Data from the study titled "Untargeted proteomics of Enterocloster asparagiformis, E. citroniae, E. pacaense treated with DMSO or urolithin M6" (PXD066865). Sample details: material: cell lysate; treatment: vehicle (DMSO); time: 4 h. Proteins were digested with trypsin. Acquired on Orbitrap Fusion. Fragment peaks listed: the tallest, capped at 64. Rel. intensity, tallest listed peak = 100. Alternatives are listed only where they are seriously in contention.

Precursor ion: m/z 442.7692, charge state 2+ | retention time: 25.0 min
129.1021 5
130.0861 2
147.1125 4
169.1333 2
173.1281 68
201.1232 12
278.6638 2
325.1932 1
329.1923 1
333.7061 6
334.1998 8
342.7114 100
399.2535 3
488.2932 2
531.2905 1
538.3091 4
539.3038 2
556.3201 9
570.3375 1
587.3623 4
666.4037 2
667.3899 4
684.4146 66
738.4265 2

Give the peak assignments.
y1 147.11
y4 488.29
y5 587.36
y6 684.41
y6++ 342.71
y7++ 399.25
b2 201.12
b7 738.43
y1-H2O 129.10
y1-NH3 130.09
y5-NH3 570.34
y6-NH3 667.39
y6-NH3++ 334.20
a2 173.13
internal PVRGQ 538.31

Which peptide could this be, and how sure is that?
SLPVRGQK
Certainty: confident, 99%

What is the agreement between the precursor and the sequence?
theoretical_mz=442.7693; error=-0.1 ppm.

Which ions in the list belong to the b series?
b2 and b7.

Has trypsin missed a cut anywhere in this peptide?
Yes: after R5 (1 in all).